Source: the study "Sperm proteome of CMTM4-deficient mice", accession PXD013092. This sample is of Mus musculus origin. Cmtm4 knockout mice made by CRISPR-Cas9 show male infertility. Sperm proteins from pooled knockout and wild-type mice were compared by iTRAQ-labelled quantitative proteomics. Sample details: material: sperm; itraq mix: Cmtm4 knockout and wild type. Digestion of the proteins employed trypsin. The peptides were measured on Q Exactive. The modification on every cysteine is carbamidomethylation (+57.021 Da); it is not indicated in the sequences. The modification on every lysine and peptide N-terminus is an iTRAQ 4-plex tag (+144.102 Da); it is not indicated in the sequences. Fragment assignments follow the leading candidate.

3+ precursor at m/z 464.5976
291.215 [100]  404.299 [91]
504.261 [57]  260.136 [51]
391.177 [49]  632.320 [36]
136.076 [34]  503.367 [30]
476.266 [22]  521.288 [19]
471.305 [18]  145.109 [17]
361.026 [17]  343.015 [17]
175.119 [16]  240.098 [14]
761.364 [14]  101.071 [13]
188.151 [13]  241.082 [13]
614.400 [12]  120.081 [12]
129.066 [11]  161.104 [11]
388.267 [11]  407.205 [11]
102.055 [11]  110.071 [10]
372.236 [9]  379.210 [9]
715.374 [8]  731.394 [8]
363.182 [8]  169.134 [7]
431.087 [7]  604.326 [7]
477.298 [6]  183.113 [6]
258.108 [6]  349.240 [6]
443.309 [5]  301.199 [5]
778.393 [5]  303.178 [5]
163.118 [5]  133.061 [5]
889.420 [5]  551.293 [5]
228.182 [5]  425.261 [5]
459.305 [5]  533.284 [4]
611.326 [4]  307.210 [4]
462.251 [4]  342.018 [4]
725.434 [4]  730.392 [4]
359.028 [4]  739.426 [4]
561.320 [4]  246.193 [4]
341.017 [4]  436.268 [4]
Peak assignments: [(291.215, "y1 +K"), (404.299, "y2 +L"), (503.367, "y3 +V"), (260.136, "b1 +D"), (391.177, "b2 +M"), (504.261, "b3 +L"), (632.320, "b4 +Q"), (761.364, "b5 +E"), (889.420, "b6 +Q"), (614.400, "y4-NH3"), (363.182, "a2"), (476.266, "a3"), (604.326, "a4"), (240.098, "internal QE-H2O"), (258.108, "internal QE"), (101.071, "Q immonium"), (102.055, "E immonium"), (145.109, "tag ion")]
Possible sequences:
  DMLQEQVLK [99%]
Mods: only the fixed ones; Matched intensity: 59%; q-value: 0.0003; Organism: Mus musculus; Neutral mass: 1390.771 Da; Order taken from the database: none